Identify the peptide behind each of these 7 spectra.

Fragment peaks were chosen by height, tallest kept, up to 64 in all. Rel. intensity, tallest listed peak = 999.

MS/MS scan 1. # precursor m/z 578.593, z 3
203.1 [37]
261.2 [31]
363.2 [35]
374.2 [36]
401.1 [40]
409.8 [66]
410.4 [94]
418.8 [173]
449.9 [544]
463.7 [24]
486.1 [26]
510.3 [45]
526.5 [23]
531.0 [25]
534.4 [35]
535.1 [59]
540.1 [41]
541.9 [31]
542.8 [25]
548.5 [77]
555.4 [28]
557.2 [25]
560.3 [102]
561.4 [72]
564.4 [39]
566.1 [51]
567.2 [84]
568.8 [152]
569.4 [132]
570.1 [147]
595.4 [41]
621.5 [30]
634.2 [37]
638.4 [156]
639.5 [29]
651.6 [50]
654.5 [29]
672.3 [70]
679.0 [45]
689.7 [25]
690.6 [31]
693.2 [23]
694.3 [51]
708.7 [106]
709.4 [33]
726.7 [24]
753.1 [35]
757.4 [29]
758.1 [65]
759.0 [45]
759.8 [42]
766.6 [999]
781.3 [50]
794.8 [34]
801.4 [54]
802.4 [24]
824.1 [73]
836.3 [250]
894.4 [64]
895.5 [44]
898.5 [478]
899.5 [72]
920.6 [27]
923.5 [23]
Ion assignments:
766.6 → y12 2+
449.9 → y7 2+
898.5 → y7
836.3 → b7
418.8 → b7 2+
638.4 → y5
708.7 → y11 2+
899.5 → y7 isotope
801.4 → y6
651.6 → y10 2+
510.3 → y4
203.1 → b2
639.5 → y5 isotope
802.4 → y6 isotope
Suggested sequence: SDDDKFQPYQSFEK, 99%
Modified residues: none | Intensity explained: 55% | Order taken from the database: S1-D2, K5-Q7, S11-K14

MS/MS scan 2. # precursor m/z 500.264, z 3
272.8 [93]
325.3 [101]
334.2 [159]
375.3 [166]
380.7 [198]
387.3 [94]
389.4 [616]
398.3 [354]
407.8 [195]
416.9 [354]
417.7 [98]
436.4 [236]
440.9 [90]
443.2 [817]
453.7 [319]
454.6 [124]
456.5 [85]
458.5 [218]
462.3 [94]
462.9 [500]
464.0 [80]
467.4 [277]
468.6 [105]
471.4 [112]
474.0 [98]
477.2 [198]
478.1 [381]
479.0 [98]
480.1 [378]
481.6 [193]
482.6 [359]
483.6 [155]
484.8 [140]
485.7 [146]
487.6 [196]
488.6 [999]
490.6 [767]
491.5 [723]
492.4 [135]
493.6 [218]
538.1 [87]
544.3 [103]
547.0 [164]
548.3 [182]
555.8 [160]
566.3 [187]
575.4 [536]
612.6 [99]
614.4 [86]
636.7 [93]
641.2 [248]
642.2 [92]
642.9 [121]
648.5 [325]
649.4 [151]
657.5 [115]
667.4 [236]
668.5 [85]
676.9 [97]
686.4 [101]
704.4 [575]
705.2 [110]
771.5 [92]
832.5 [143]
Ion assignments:
488.6 → y4
389.4 → y3
704.4 → y6
575.4 → y5
462.9 → b8 2+
416.9 → y7 2+
398.3 → b7 2+
467.4 → y8 2+
667.4 → b6
566.3 → b5
555.8 → b10 2+
334.2 → b3-H2O or b6 2+
832.5 → y7
642.9 → y11 2+
705.2 → y6 isotope
612.6 → b11 2+
676.9 → b12 2+
668.5 → b6 isotope
Suggested sequence: DVHTITQESVIEK, 99%
Modified residues: none | Intensity explained: 38% | Order taken from the database: D1-V2, H3-I5

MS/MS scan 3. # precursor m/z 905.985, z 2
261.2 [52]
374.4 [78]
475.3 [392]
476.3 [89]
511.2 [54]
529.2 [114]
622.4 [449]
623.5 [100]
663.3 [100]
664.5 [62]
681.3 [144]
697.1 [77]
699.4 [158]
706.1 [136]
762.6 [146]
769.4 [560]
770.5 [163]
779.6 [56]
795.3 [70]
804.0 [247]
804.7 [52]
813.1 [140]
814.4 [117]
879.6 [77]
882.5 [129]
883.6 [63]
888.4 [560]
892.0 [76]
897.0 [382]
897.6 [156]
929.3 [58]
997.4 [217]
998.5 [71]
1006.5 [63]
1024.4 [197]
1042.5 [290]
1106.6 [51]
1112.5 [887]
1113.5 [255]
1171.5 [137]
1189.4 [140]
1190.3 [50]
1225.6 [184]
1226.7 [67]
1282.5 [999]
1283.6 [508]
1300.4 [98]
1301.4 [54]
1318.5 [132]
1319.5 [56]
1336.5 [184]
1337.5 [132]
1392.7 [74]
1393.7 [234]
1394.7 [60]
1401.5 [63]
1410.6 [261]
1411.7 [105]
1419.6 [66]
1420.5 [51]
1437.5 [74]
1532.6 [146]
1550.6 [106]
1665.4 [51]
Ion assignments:
1282.5 → y11
1112.5 → y9
769.4 → y6
1283.6 → y11 isotope
622.4 → y5
475.3 → y4
897.0 → p-H2O 2+
1042.5 → b10
1410.6 → y12
1113.5 → y9 isotope
804.0 → y14-H2O 2+
1393.7 → y12-NH3
997.4 → y8
1024.4 → b10-H2O
1336.5 → b12
1225.6 → y10
770.5 → y6 isotope
699.4 → b7
1532.6 → b14-H2O
762.6 → y13 2+
681.3 → b7-H2O
813.1 → y14 2+
1189.4 → b11
1171.5 → b11-H2O
706.1 → y12 2+
1318.5 → b12-H2O
1337.5 → b12 isotope
882.5 → y7
814.4 → b8
529.2 → b5
1550.6 → b14
1411.7 → y12 isotope
623.5 → y5 isotope
476.3 → y4 isotope
374.4 → y3
1392.7 → y12-H2O
1437.5 → b13
998.5 → y8 isotope
1226.7 → y10 isotope
1419.6 → b13-H2O
883.6 → y7 isotope
1394.7 → y12-NH3 isotope
929.3 → b9
511.2 → b5-H2O
261.2 → y2
1420.5 → b13-H2O isotope
1190.3 → b11 isotope
Suggested sequence: VSTLQGIDDIFFTLNK, 99%
Modified residues: none | Intensity explained: 85% | Order taken from the database: V1-S2, N15-K16

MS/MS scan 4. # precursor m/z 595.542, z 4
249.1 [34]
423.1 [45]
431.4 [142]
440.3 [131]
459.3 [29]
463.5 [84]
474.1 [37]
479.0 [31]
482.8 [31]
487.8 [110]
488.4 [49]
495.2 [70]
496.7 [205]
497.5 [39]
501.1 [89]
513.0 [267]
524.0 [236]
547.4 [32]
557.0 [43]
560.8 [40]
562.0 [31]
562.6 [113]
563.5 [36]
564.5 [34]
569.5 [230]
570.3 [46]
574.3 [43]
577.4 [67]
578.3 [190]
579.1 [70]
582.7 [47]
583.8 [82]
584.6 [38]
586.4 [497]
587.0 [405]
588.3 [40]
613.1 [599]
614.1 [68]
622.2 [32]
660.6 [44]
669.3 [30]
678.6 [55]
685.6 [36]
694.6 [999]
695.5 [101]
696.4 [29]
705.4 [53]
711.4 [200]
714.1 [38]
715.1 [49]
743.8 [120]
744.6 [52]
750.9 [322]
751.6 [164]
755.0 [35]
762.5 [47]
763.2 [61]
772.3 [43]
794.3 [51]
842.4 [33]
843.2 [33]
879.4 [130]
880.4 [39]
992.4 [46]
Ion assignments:
694.6 → y11 2+
613.1 → y10 2+
750.9 → y12 2+
513.0 → y8 2+
569.5 → y9 2+ or b10-H2O 2+
496.7 → b9 2+
711.4 → y18 3+
578.3 → b10 2+
431.4 → y7 2+ or b8-H2O 2+
440.3 → b8 2+
879.4 → b8
562.6 → y14 3+
501.1 → y12 3+
463.5 → y11 3+
762.5 → y6
992.4 → b9
880.4 → b8 isotope
249.1 → b2
Suggested sequence: TFKDSDGQLYSLYVDTQKDR, 99%
Modified residues: none | Intensity explained: 54% | Order taken from the database: T1-F2, K3-D6, G7-Q8, S11-L12, Y13-V14, D15-R20

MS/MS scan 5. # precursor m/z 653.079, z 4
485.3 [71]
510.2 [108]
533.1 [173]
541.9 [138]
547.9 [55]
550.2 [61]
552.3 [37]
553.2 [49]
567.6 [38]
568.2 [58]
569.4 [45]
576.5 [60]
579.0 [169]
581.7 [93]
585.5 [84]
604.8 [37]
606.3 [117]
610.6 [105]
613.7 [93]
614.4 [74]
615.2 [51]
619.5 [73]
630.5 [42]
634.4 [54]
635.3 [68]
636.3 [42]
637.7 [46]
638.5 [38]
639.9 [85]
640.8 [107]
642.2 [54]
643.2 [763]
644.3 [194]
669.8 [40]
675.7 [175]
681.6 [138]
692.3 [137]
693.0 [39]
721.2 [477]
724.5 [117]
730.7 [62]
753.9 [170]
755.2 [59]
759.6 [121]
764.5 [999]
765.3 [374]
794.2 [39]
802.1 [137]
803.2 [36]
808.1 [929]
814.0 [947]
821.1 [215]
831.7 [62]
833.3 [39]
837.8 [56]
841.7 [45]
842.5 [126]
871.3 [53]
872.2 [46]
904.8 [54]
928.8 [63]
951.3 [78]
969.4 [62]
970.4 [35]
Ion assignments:
764.5 → y16 2+
814.0 → y23 3+
643.2 → y13 2+
721.2 → y15 2+
821.1 → y17 2+
579.0 → y11 2+
681.6 → y20 3+
692.3 → y14 2+ or b13 2+
759.6 → y22 3+
510.2 → y16 3+
969.4 → b8
568.2 → b5
970.4 → b8 isotope
Suggested sequence: VAYSFWNTLSGVGAGADTTDKHALK, 99%
Modified residues: none | Intensity explained: 46% | Order taken from the database: V1-A2, S4-F5, W6-T8, G11-V12, G13-A14, G15-K25

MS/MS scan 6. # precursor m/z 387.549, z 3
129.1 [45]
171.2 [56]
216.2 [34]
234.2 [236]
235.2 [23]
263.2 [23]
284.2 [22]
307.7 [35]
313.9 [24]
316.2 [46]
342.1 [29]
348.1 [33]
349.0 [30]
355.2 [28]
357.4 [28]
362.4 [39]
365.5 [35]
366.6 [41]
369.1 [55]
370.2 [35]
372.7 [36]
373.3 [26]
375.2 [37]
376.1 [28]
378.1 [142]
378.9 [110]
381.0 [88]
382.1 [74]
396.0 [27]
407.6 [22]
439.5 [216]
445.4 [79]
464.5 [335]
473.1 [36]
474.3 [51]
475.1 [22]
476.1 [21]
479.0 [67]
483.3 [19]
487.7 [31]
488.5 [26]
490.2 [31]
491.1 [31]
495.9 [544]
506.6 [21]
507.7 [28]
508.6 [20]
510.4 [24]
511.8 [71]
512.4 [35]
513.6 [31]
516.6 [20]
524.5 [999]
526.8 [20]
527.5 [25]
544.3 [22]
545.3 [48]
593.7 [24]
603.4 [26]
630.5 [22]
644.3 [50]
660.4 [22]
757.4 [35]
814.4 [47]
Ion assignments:
524.5 → y9 2+
495.9 → y8 2+
464.5 → b8 2+
234.2 → y2
439.5 → y7 2+
381.0 → y6-H2O 2+
171.2 → b2
284.2 → b3
Suggested sequence: LGIVKDWDSK, 99%
Modified residues: none | Intensity explained: 54% | Order taken from the database: V4-D8, S9-K10

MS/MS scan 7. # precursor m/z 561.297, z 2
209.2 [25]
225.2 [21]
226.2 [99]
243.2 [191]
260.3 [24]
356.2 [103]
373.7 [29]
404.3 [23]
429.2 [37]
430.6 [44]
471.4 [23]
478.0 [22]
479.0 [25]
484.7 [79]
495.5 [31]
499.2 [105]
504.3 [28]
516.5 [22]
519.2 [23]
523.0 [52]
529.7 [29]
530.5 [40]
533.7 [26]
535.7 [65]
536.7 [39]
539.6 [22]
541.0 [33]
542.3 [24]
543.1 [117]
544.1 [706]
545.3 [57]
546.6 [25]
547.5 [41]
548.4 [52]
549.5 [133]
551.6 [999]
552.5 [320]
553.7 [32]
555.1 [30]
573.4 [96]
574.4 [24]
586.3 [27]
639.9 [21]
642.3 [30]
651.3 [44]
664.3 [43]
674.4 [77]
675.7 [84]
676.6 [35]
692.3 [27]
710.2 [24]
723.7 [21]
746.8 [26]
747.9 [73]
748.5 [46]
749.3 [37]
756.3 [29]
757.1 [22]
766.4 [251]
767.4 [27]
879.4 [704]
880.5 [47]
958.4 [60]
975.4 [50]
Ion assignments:
879.4 → y7
766.4 → y6
243.2 → b2 or y2-NH3
356.2 → b3
226.2 → b2-NH3
958.4 → b8-NH3
975.4 → b8
880.5 → y7 isotope
651.3 → y5
749.3 → b6
767.4 → y6 isotope
586.3 → b5
260.3 → y2
225.2 → b2-H2O
Suggested sequence: NQLDDYLIK, 99%
Modified residues: none | Intensity explained: 29% | Order taken from the database: N1-Q2

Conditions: Organisms in this study: Bathymodiolus thermophilus and Bathymodiolus azoricus. Proteolysis: trypsin. Fragment tolerance: 0.5 m/z.